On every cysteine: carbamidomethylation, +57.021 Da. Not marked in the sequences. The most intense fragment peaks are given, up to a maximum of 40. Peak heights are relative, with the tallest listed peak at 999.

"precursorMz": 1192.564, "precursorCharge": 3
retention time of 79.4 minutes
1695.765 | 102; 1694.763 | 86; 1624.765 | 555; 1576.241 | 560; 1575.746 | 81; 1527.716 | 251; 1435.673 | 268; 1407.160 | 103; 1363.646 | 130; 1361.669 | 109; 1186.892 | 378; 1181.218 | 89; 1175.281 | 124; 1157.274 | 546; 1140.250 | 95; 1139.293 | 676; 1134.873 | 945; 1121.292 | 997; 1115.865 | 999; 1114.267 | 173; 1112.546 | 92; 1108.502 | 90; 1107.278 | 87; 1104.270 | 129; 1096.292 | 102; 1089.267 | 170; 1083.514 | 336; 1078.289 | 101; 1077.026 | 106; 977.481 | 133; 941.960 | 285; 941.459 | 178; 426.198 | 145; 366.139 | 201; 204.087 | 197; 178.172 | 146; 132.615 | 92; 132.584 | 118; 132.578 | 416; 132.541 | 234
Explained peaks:
426.198 b5
941.459 y19^2
941.960 y19^2 M+1
1186.892 precursor-NH3^3
1361.669 y14
1575.746 y35^2
1694.763 b21
1695.765 b21 M+1
Best candidate: SSGPPPPSGSSGSEAAAGAAAPASQHPATGTGAVQTEAMK
Est. probability: 0.60
Neutral mass: 3574.670 Da

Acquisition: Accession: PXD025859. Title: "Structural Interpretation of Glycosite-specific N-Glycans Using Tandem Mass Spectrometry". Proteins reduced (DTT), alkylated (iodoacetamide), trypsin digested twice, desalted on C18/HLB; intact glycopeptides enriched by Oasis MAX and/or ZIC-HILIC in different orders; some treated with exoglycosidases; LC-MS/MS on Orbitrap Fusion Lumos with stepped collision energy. Experimental condition: organism: Mus musculus; material: brain; treatment: untreated; extract: C18 desalting, MAX then HILIC glycopeptide enrichment. For digestion, trypsin was used. Instrument = Orbitrap Fusion Lumos; fragmentation = HCD.